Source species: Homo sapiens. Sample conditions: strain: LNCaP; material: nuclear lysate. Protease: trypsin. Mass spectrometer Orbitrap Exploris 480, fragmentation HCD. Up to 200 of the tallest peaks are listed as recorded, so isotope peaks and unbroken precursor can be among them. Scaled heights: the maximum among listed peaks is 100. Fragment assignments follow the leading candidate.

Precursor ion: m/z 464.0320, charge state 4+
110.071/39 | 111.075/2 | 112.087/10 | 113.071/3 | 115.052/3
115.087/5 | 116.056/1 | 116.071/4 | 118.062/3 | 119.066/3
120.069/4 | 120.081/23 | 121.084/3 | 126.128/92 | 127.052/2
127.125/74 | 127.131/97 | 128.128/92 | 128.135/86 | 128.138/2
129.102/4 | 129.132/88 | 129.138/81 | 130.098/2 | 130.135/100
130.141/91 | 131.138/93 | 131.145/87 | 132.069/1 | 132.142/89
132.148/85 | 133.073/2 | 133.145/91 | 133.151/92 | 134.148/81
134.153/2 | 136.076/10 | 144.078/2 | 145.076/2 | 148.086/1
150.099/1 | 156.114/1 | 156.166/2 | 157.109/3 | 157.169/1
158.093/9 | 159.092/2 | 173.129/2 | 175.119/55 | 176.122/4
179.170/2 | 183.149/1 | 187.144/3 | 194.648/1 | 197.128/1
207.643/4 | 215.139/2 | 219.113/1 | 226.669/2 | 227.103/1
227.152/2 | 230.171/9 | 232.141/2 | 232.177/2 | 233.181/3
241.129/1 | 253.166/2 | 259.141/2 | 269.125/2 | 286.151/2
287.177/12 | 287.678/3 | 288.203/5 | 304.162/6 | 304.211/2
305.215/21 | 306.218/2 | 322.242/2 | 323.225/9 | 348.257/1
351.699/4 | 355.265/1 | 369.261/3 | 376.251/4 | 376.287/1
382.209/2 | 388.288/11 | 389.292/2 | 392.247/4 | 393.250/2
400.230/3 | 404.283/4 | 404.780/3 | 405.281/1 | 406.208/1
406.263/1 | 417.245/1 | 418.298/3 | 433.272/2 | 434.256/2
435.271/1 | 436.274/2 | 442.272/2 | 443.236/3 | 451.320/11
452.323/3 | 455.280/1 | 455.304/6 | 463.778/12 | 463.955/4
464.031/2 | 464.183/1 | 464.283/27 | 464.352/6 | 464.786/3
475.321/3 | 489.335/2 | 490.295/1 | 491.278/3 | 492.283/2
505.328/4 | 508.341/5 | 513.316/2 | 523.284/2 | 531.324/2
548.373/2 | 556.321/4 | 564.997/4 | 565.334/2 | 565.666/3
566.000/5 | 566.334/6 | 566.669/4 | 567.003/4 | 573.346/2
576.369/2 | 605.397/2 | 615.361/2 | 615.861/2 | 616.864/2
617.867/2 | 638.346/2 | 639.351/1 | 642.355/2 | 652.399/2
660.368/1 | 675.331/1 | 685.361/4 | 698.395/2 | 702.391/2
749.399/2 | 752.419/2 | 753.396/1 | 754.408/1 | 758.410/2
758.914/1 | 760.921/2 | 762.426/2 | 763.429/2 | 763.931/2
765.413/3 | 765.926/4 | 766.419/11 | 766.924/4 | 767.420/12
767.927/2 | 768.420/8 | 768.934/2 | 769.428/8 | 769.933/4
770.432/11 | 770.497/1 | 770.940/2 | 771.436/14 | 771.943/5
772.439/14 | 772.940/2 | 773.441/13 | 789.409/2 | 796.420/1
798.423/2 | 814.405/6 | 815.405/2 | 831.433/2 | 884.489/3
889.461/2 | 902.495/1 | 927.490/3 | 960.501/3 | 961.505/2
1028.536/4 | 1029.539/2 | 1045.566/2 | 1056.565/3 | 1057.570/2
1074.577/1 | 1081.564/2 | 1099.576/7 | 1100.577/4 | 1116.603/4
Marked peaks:
* 112.087 = imm(R-NH3)
* 126.128 = reporter ion
* 127.125 = reporter ion
* 127.131 = reporter ion
* 128.128 = reporter ion
* 128.135 = reporter ion
* 128.138 = reporter ion
* 129.132 = reporter ion
* 129.138 = reporter ion
* 130.135 = reporter ion
* 130.141 = reporter ion
* 131.138 = reporter ion
* 131.145 = reporter ion
* 132.142 = reporter ion
* 132.148 = reporter ion
* 133.145 = reporter ion
* 133.151 = reporter ion
* 134.148 = reporter ion
* 134.153 = reporter ion
* 157.109 = y1-H2O
* 158.093 = y1-NH3
* 175.119 = y1
* 176.122 = y1 13C
* 286.151 = y2-H2O
* 287.177 = y4++
* 287.678 = y4++ 13C
* 304.162 = y2
* 305.215 = intact tag
* 306.218 = intact tag 13C
* 351.699 = y5++
* 369.261 = b1++
* 443.236 = y3-NH3
* 455.304 = b3++
* 464.031 = precursor++++
* 523.284 = y8++
* 556.321 = y4-NH3
* 573.346 = y4
* 576.369 = b5++
* 685.361 = y5-NH3
* 702.391 = y5
* 814.405 = y6-NH3
* 815.405 = y6-NH3 13C
* 831.433 = y6
* 927.490 = y7-NH3
* 1028.536 = y8-NH3
* 1029.539 = y8-NH3 13C
* 1045.566 = y8
* 1099.576 = y9-NH3
* 1100.577 = y9-NH3 13C
* 1116.603 = y9
Assignment: (+304.21)-K(+304.21)ATIEELRER, probability 99%
Modified residues: a TMTpro tag on the N-terminus and a TMTpro tag on K1 | Calculated monoisotopic mass: 1852.1027 Da | Observed mass: 1852.099 Da | Residues whose order the peaks leave open: L7-R8